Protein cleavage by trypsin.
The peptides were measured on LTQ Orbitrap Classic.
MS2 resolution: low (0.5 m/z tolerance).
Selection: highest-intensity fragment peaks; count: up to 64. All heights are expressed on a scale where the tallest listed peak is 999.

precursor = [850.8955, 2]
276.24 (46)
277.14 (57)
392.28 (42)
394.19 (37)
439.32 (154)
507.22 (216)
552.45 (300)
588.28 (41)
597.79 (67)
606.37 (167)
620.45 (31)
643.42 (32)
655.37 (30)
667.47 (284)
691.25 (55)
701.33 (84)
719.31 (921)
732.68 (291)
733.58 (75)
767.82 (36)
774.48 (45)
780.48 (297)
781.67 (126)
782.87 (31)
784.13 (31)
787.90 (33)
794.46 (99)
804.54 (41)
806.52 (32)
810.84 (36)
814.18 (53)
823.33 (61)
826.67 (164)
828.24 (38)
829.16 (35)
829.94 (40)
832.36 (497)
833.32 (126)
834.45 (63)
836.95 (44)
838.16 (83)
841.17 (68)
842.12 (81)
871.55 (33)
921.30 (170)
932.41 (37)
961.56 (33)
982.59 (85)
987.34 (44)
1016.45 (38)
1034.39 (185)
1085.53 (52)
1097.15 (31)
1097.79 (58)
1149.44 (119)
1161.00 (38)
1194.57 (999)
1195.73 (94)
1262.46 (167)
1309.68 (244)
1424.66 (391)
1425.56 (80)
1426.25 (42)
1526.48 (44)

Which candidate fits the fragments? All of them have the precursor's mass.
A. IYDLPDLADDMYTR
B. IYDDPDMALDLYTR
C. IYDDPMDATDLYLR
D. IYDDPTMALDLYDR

B. b and y ions with a match: 14 for A, 22 for B, 13 for C and 11 for D.

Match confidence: 0.99
Interpreted peaks:
- 276.24: y(2)
- 439.32: y(3)
- 552.45: y(4)
- 667.47: y(5)
- 780.48: y(6)
- 982.59: y(8)
- 1194.57: y(10)
- 597.79: y(10)++
- 1309.68: y(11)
- 655.37: y(11)++
- 1424.66: y(12)
- 794.46: y(13)++
- 277.14: b(2)
- 392.28: b(3)
- 507.22: b(4)
- 719.31: b(6)
- 921.30: b(8)
- 1034.39: b(9)
- 1149.44: b(10)
- 1262.46: b(11)
- 701.33: b(6)-H2O
- 832.36: b(7)-H2O
- 1016.45: b(9)-H2O
- 691.25: a(6)
- 842.12: precursor-H2O++
- 781.67: y(6) isotope
- 833.32: b(7)-H2O isotope
- 1195.73: y(10) isotope